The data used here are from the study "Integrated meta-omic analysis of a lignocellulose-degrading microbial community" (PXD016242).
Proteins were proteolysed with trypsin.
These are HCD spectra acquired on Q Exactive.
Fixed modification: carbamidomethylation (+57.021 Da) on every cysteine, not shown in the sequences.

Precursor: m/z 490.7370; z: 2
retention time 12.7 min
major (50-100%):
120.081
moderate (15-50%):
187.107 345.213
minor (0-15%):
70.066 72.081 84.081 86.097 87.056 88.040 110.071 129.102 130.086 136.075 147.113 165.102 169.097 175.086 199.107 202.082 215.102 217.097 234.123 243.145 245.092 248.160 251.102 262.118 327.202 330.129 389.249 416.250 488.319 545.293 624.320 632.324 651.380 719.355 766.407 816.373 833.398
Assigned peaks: 147.113: y1; 248.160: y2; 345.213: y3; 416.250: y4; 545.293: y5; 632.324: y6; 719.355: y7; 833.398: y8; 262.118: b2; 129.102: y1-H2O; 130.086: y1-NH3; 327.202: y3-H2O; 816.373: y8-NH3; 245.092: b2-NH3; 234.123: a2; 169.097: internal AP; 199.107: internal PT; 202.082: internal NS; 70.066: Imm-P; 84.081: Imm-K-NH3; 87.056: Imm-N; 120.081: Imm-F
First choice: FNSSEAPTK
Posterior probability: 0.99
Modified residues: none
Calculated mass: 979.4611 Da
Precursor error: -1.7 ppm
Intensity explained: 74%
Bond coverage: 8 of 8
Source protein: Aldehyde-alcohol dehydrogenase (Cthe_0423, A3DCI2)
Species: Acetivibrio thermocellus
Measured neutral mass: 979.459 Da
Probable second peptide in the scan: DVDYVNKK (2+), giving 215.102: b2; 330.129: b3; 389.249: y3; 488.319: y4; 651.380: y5; 766.407: y6